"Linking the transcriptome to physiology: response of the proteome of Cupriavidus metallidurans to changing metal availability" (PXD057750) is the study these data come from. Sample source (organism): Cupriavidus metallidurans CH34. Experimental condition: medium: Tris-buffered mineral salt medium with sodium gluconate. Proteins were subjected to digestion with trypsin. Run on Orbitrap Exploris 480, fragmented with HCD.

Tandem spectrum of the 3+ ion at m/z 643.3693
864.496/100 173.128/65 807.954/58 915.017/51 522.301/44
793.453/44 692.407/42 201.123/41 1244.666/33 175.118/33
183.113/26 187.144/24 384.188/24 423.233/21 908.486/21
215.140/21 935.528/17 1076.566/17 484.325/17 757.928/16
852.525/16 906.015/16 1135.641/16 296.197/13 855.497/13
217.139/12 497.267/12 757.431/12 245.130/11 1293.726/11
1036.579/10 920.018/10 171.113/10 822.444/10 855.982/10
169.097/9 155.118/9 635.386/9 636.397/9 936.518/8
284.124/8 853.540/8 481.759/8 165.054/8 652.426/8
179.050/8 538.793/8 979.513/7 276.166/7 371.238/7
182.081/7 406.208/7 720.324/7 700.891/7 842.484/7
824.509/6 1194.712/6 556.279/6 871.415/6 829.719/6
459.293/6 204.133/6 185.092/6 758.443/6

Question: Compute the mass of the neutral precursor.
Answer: Taking the proton mass 1.00728 off the m/z and then multiplying by 3 gives 1927.086 Da.

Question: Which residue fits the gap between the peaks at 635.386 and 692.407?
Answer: The match is glycine (G): gap 57.021, residue mass 57.021.

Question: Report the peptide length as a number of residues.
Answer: Number of residues: 18.

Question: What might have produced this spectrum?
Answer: VTLTLRPAPADTGIVFTR
Conf.: secure, 99%

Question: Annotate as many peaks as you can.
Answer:
* 169.097 = internal PA
* 171.113 = internal GI
* 173.128 = a2
* 175.118 = y1
* 183.113 = b2-H2O
* 187.144 = internal TL-CO
* 201.123 = b2
* 215.140 = internal TL
* 276.166 = y2
* 284.124 = internal PAD
* 296.197 = b3-H2O
* 371.238 = internal TLR
* 406.208 = y3-NH3
* 423.233 = y3
* 481.759 = y9-NH3 2+
* 484.325 = internal LTLR
* 522.301 = y4
* 538.793 = y10 2+
* 635.386 = y5
* 692.407 = y6
* 700.891 = y13 2+
* 757.431 = y14 2+
* 757.928 = y14 2+ isotope
* 793.453 = y7
* 807.954 = y15 2+
* 852.525 = b8
* 855.497 = y16-H2O 2+
* 855.982 = y16-NH3 2+
* 864.496 = y16 2+
* 906.015 = y17-H2O 2+
* 908.486 = y8
* 915.017 = y17 2+
* 979.513 = y9
* 1076.566 = y10
* 1135.641 = b11
* 1244.666 = y12
* 1293.726 = b13

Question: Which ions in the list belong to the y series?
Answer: y1, y2, y3, y4, y5, y6, y7, y8, y9, y10, y12, y13, y14, y15, y16 and y17.